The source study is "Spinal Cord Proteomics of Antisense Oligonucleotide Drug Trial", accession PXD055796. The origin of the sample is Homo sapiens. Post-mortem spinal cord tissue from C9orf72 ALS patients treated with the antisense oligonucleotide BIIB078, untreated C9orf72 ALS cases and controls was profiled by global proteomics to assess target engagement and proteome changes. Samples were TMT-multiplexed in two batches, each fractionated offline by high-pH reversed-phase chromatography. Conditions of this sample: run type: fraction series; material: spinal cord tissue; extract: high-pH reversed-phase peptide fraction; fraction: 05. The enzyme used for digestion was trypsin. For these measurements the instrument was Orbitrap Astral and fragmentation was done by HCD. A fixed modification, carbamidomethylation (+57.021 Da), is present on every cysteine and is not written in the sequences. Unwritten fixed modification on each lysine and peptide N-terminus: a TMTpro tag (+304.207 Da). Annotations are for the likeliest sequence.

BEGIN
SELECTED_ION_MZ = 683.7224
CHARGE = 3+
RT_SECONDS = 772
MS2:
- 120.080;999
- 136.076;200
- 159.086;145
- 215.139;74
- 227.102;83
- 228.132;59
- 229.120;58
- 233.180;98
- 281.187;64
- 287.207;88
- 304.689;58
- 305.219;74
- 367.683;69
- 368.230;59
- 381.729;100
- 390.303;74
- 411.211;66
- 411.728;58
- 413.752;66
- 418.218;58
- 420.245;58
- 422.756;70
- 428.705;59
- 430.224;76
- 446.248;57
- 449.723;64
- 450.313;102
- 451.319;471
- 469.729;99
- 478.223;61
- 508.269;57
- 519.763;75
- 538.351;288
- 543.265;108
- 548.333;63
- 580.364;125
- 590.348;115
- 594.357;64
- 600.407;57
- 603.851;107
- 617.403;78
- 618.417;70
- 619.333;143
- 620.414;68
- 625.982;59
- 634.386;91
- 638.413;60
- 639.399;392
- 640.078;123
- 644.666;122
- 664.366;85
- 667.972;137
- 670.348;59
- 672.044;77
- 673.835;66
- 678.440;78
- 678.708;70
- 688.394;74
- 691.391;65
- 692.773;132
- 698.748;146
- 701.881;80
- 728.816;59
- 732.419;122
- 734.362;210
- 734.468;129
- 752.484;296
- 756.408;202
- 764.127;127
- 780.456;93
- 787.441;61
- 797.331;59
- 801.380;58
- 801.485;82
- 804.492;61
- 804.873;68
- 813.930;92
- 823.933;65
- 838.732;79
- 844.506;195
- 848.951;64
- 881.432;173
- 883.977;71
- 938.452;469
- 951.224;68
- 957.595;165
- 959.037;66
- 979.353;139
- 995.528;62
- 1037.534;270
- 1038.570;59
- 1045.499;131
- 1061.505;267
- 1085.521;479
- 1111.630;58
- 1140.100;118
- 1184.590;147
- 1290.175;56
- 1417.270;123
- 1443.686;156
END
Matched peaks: 120.080 is Imm-F, 368.230 is y4-NH3 2+, 451.319 is y1, 538.351 is y2, 639.399 is y3, 734.362 is b4, 734.468 is y4-H2O, 752.484 is y4, 881.432 is b5, 938.452 is b6, 1085.521 is b7, 1184.590 is b8
Potential peptides:
* ENEGFGFVILTSK | near certain
Modified residues: only the fixed ones | Monoisotopic mass: 2048.1439 Da | Explained intensity: 34% | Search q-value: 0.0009 | Protein: Membrane-associated guanylate kinase, WW and PDZ domain-containing protein 3 (MAGI3, Q5TCQ9) | Residues: 858-870 | Taxon: Homo sapiens